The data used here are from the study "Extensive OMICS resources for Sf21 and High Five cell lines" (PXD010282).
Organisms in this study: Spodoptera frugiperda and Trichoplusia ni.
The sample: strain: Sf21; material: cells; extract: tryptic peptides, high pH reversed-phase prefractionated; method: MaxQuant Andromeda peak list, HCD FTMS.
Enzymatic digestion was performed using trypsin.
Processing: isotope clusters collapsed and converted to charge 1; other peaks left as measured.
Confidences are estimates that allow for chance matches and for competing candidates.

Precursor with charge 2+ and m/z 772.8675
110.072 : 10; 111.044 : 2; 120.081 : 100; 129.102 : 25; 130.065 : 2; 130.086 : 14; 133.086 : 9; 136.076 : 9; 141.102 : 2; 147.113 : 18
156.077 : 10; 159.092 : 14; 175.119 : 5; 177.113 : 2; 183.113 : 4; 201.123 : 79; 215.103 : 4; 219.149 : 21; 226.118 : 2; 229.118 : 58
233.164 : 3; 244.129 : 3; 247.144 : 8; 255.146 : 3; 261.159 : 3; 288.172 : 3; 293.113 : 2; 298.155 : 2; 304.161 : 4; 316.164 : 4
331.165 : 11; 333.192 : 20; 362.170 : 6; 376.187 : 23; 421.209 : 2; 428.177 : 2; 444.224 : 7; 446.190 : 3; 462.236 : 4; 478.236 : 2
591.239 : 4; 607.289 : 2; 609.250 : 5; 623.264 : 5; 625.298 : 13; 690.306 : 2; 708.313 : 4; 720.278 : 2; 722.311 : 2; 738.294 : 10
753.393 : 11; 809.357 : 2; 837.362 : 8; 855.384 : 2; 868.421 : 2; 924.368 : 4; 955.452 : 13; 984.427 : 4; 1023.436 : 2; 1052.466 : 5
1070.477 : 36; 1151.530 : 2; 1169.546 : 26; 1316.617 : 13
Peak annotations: 147.113 is y_1 +K; 333.192 is y_2 +W; 462.236 is y_3 +E; 625.298 is y_4 +Y; 753.393 is y_5 +K; 868.421 is y_6 +D; 955.452 is y_7 +S; 1070.477 is y_8 +D; 1169.546 is y_9 +V; 1316.617 is y_10 +F; 229.118 is b_2 +DL; 376.187 is b_3 +F; 129.102 is y_1-H2O; 130.086 is y_1-NH3; 316.164 is y_2-NH3; 444.224 is y_3-H2O; 607.289 is y_4-H2O; 1052.466 is y_8-H2O; 1151.530 is y_9-H2O; 201.123 is a_2; 215.103 is int VD; 219.149 is int FV-CO; 233.164 is int LF-CO; 244.129 is int DK; 247.144 is int FV; 261.159 is int LF; 293.113 is int YE; 362.170 is int FVD; 421.209 is int KYE; 446.190 is int DSDK; 120.081 is immonium F; 136.076 is immonium Y; 159.092 is immonium W
Candidate sequences: {"DLFVDSDKYEWK": "firm, 99%"}
Molecular formula: C72H101N15O23
Share of listed intensity explained: 80%
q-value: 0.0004
Measured neutral mass: 1543.720 Da
Residues the ladder does not order: D1-L2